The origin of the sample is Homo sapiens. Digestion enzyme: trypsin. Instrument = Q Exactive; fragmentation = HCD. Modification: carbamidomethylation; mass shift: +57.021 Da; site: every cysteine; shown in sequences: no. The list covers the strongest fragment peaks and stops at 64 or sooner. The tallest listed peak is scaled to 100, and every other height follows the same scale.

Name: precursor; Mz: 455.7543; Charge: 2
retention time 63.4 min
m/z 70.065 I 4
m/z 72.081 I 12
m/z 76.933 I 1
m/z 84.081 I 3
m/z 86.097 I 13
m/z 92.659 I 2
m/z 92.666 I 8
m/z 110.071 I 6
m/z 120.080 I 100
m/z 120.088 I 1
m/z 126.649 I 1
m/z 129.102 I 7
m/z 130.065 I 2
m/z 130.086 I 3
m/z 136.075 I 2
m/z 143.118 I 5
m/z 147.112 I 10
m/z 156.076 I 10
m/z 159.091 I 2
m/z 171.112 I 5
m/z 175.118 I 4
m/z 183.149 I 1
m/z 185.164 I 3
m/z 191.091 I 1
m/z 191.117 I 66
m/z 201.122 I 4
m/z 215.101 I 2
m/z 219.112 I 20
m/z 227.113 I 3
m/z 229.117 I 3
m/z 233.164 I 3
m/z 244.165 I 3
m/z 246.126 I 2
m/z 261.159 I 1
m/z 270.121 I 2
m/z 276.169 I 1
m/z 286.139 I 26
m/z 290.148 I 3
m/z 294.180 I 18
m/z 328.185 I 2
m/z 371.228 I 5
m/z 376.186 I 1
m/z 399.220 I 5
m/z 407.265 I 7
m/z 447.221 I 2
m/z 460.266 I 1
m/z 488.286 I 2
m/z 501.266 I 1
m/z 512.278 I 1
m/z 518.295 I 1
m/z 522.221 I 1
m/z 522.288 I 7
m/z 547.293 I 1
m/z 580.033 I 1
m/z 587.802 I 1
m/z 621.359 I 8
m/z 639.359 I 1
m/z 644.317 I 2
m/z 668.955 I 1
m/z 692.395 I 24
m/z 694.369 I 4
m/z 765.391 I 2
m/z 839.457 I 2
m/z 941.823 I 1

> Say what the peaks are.
y1 +K at 147.112, y2 +F at 294.180, y3 +L at 407.265, y4 +D at 522.288, y5 +V at 621.359, y6 +A at 692.395, y7 +F at 839.457, b2 +AF at 219.112, b3 +A at 290.148, y1-H2O at 129.102, y1-NH3 at 130.086, y2-H2O at 276.169, a2 at 191.117, internal AV-CO at 143.118, internal AV at 171.112, internal DL-CO at 201.122, internal VD at 215.101, internal DL at 229.117, internal LF-CO at 233.164, internal LF at 261.159, internal AVD at 286.139, internal VDL at 328.185, internal DLF at 376.186, internal AVDL at 399.220, immonium V at 72.081, immonium K-NH3 at 84.081, immonium L/I at 86.097, immonium F at 120.080

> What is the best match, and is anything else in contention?
AFAVDLFK (0.99)